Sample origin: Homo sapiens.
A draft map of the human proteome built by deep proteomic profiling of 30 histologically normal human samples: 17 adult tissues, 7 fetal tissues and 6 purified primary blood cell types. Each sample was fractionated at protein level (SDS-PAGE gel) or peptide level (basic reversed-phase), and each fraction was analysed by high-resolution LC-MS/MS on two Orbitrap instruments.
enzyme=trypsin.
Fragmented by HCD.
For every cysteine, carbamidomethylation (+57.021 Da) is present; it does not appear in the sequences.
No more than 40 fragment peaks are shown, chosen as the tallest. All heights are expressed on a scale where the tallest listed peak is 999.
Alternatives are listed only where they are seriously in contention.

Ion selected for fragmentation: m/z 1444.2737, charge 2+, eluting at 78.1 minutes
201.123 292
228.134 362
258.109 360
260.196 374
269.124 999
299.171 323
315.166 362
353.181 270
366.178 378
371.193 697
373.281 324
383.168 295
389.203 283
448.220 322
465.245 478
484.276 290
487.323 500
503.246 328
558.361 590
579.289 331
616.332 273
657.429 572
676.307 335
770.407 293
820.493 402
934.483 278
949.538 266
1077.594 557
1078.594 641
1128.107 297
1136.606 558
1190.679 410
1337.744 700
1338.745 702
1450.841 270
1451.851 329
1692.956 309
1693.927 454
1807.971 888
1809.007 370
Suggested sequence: ISTSLNPGNPVN(+0.98)NQIFLQEYVANLLK
Assignment confidence: very low, 30%
Other candidates: ISTSLNPGNPVNN(+0.98)QIFLQEYVANLLK - very low, 20%; ISTSLNPGNPVNNQIFLQEYVANLLK via the M+1 peak - very low, 20%; ISTSLNPGNPVNNQ(+0.98)IFLQEYVANLLK - very low, 15%
From protein: Exportin-1 (XPO1, O14980)
What each peak is, assuming the first: b2 at 201.123, internal LN at 228.134, internal QE at 258.109, y2 at 260.196, internal NPG at 269.124, internal ANL at 299.171, internal SLN at 315.166, internal PGNP at 366.178, b4-H2O at 371.193, y3 at 373.281, internal NPGN at 383.168, b4 at 389.203, internal YVAN at 448.220, internal PGNPV at 465.245, b5-H2O at 484.276, y4 at 487.323, y5 at 558.361, b6 at 616.332, y6 at 657.429, b8 at 770.407, y7 at 820.493, y8 at 949.538, y9 at 1077.594, y9 13C at 1078.594, y20 2+ at 1136.606, y10 at 1190.679, y11 at 1337.744, y11 13C at 1338.745, y12 at 1450.841, y12 13C at 1451.851, y15 at 1807.971